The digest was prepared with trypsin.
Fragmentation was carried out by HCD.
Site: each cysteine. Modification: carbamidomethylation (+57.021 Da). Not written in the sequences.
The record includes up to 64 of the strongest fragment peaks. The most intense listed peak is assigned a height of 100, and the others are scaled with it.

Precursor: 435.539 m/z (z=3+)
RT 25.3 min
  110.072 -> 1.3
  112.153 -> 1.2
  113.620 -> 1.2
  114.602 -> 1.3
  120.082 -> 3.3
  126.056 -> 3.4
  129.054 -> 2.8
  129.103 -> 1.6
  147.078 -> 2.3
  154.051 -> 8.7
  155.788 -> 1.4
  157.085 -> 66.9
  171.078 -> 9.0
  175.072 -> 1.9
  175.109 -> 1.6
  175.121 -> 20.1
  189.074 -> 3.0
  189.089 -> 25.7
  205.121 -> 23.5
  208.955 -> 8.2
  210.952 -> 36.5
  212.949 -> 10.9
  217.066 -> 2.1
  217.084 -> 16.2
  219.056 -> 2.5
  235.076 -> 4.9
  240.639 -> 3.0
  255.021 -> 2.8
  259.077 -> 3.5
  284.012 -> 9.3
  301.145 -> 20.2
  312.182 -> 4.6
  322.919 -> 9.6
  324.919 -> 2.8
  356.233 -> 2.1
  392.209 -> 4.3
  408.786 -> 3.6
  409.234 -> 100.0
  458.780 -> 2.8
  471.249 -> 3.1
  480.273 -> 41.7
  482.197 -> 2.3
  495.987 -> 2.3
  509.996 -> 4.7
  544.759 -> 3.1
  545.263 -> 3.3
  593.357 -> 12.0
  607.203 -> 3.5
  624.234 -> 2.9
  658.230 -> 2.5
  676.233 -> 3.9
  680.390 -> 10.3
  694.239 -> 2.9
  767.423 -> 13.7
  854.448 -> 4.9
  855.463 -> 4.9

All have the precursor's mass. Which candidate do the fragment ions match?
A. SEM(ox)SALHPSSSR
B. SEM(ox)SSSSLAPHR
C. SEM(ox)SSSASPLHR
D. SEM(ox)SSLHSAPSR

Answer: B, SEM(ox)SSSSLAPHR. The counts of b and y ions that match are 6 for A, 12 for B, 8 for C and 6 for D.

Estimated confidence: very strong, 99%
Identified fragments: y1 +R 175.121; y2 +H 312.182; y3 +P 409.234; y3^2+ 205.121; y4 +A 480.273; y4^2+ 240.639; y5 +L 593.357; y6 +S 680.390; y7 +S 767.423; y8 +S 854.448; y9^2+ +S 471.249; b2 +SE 217.084; y3-NH3 392.209; b6-H2O 607.203; b7-H2O 694.239; a2 189.089; int SS-CO 147.078; int SS 175.072; int M(ox)S-H2O 217.066; int M(ox)S 235.076; immonium H 110.072